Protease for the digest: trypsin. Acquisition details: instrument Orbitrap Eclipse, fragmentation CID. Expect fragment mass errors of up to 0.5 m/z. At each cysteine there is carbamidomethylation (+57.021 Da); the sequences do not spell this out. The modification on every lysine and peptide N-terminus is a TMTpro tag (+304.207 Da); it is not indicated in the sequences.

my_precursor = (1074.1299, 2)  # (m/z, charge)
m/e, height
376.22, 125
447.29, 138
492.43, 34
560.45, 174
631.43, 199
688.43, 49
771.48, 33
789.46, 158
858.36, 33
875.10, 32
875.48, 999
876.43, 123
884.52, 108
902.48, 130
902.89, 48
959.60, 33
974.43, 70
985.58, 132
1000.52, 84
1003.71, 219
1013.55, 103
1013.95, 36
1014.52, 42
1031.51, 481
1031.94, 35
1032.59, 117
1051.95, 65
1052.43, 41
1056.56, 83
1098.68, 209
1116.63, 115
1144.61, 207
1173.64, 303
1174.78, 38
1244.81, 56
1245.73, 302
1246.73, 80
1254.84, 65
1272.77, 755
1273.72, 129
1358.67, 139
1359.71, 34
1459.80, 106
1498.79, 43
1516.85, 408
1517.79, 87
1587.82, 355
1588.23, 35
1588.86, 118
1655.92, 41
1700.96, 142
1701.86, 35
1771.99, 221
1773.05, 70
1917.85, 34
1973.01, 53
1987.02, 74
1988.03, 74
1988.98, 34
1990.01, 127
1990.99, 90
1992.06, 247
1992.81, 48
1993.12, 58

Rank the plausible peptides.
* AALAGTLTLGVPTNAGFLR | confident, 99%

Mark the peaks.
492.43 = y4 | 875.48 = y8 | 974.43 = y9 | 1031.51 = y10 | 1144.61 = y11 | 1245.73 = y12 | 1358.67 = y13 | 1459.80 = y14 | 1516.85 = y15 | 1587.82 = y16 | 1700.96 = y17 | 1771.99 = y18 | 376.22 = b1 | 447.29 = b2 | 560.45 = b3 | 631.43 = b4 | 688.43 = b5 | 789.46 = b6 | 902.48 = b7 | 1003.71 = b8 | 1116.63 = b9 | 1173.64 = b10 | 1272.77 = b11 | 1655.92 = b15 | 1973.01 = b18 | 858.36 = y8-NH3 | 1013.55 = y10-H2O | 1498.79 = y15-H2O | 771.48 = b6-H2O | 884.52 = b7-H2O | 985.58 = b8-H2O | 1098.68 = b9-H2O | 1254.84 = b11-H2O | 1244.81 = a11 | 876.43 = y8 isotope | 1174.78 = b10 isotope | 1246.73 = y12 isotope | 1273.72 = b11 isotope | 1359.71 = y13 isotope | 1517.79 = y15 isotope | 1701.86 = y17 isotope | 1773.05 = y18 isotope

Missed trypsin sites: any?
No.

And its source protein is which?
Biotin-dependent 3-methylcrotonyl-coenzyme A carboxylase alpha1 subunit (KY5_2917, A0A291Q8X4), residues 407 to 425.

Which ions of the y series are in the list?
y4, y8, y9, y10, y11, y12, y13, y14, y15, y16, y17 and y18.

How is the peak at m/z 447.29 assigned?
The peak at m/z 447.29 comes from b2, that is, the first 2 residues (AA), charge 1+.